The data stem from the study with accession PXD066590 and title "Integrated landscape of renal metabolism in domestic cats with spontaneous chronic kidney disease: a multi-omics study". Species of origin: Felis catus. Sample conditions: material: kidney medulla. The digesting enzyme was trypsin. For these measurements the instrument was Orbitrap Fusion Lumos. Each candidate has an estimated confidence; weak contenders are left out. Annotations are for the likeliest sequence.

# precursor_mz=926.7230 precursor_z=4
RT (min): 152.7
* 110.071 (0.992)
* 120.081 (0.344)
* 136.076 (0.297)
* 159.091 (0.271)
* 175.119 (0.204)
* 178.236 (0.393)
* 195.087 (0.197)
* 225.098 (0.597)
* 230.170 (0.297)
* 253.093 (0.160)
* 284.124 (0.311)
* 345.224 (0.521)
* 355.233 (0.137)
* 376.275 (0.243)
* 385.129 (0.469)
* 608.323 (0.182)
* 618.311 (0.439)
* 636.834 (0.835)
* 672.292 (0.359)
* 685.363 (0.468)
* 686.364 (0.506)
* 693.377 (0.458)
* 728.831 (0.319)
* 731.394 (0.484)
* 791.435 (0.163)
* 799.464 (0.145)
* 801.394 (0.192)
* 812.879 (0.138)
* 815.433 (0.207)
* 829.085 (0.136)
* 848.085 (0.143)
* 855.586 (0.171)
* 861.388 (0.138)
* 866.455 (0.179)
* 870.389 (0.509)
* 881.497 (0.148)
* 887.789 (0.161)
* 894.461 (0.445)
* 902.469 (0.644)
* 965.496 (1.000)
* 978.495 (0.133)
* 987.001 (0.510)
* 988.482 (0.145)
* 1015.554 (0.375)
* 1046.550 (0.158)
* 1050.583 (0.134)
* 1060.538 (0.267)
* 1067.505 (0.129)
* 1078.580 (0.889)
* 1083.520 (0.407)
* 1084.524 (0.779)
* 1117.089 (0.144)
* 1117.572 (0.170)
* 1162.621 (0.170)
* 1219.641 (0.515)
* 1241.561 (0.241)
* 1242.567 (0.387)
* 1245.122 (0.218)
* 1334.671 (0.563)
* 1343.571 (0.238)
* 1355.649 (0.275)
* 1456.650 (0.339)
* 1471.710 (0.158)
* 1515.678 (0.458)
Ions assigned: 110.071: imm(H), 120.081: imm(F), 136.076: imm(Y), 175.119: y1, 195.087: internal HG, 225.098: internal HD-CO, 230.170: cleaved tag, 253.093: internal HD, 345.224: y3, 608.323: b8++, 618.311: b3, 636.834: b9++, 693.377: b10++, 731.394: b4, 791.435: b12-H2O++, 815.433: y8, 829.085: b20+++, 848.085: b21+++, 894.461: b5, 902.469: y9, 965.496: b6, 978.495: b16-NH3++, 987.001: b16++, 1015.554: y10, 1050.583: a7, 1060.538: b17++, 1078.580: b7, 1117.089: b18++, 1162.621: y11, 1219.641: y12, 1245.122: y24++, 1334.671: y13
Best hit: (+229.16)-LC(+57.02)DLYALHGILTNSGDFLHDGFLSGAQVDAVR
Certainty: 99%
Alternatives: none
Molecular formula: C162[13C]4H256N43[15N]O50S | Calculated mass: 3702.8667 Da | Error: -1.0 ppm | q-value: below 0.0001 | Protein: Acyl-coenzyme A oxidase (ACOX2, A0ABI7YSE2) | Position in protein: 575-606